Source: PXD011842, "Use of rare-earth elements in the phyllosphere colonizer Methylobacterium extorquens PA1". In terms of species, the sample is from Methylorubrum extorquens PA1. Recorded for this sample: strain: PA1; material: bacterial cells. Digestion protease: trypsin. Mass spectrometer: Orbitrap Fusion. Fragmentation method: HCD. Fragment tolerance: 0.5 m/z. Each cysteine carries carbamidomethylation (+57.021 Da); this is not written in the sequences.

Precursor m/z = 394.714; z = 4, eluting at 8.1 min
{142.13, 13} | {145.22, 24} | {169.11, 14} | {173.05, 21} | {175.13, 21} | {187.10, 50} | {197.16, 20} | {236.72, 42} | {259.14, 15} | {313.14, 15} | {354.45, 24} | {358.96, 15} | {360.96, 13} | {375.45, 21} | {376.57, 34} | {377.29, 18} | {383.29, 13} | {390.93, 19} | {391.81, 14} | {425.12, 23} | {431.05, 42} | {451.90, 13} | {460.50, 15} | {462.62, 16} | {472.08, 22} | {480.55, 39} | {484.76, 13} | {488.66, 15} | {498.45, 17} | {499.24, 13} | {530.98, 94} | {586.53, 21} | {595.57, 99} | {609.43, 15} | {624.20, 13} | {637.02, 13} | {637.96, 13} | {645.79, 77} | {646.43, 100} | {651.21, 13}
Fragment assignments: 175.13 [y(1)]; 236.72 [y(4)^2]; 609.43 [y(5)]; 383.29 [y(6)^2]; 451.90 [y(7)^2]; 480.55 [y(8)^2]; 530.98 [y(9)^2]; 354.45 [y(9)^3]; 595.57 [y(10)^2]; 645.79 [y(11)^2]; 431.05 [y(11)^3]; 173.05 [b(2)]; 651.21 [b(12)^2]
Interpretation: ATLTETGHRHPVTR
P(correct): 99%
Matched intensity: 47% | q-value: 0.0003